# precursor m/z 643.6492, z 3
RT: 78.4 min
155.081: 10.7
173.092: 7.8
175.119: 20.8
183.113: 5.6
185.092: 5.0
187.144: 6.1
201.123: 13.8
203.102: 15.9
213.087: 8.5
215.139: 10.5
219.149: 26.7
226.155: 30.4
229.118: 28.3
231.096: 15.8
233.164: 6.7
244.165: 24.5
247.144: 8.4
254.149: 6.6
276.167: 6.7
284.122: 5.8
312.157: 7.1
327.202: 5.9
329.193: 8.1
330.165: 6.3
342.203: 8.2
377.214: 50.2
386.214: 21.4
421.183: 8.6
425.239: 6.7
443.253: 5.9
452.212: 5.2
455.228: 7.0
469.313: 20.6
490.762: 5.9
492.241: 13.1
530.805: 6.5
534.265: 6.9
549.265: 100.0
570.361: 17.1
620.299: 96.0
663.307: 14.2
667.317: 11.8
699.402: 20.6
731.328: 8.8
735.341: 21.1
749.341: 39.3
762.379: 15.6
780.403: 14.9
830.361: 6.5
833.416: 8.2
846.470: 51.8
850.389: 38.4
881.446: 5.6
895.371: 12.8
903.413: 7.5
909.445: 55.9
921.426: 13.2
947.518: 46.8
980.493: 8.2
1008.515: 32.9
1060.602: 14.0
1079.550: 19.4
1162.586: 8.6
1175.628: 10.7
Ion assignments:
  175.119 y1
  276.167 y2
  377.214 y3
  492.241 y4
  549.265 y5
  620.299 y6
  749.341 y7
  850.389 y8
  921.426 y9
  247.144 b2
  667.317 b6
  780.403 b7
  909.445 b8
  455.228 b8++
  1008.515 b9
  1079.550 b10
  731.328 y7-H2O
  903.413 y9-H2O
  452.212 y9-H2O++
  1162.586 b11-H2O
  219.149 a2
  881.446 a8
  155.081 int GP
  173.092 int AT
  185.092 int TT-H2O
  201.123 int EV-CO
  203.102 int TT
  213.087 int TE-H2O
  229.118 int EV
  231.096 int TE
  254.149 int VGP
  342.203 int IEV
  421.183 int GPHE
Top candidate: FVGPHEIEVATEAGDTTR
ID confidence: 99%
Modified residues: none; Calculated monoisotopic mass: 1927.9276 Da; Error: -0.9 ppm; Intensity explained: 62%; Bond coverage: 13 of 17; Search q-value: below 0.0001; Protein: Soluble pyridine nucleotide transhydrogenase (sthA, Q5LLU3); Location: 119-136; Organism: Ruegeria pomeroyi; Order not shown by the fragments: F1-V2, G3-E6

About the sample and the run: The study's record names Alteromonas macleodii and Ruegeria pomeroyi DSS-3. Proteolytic enzyme: trypsin. Instrument: Orbitrap Fusion.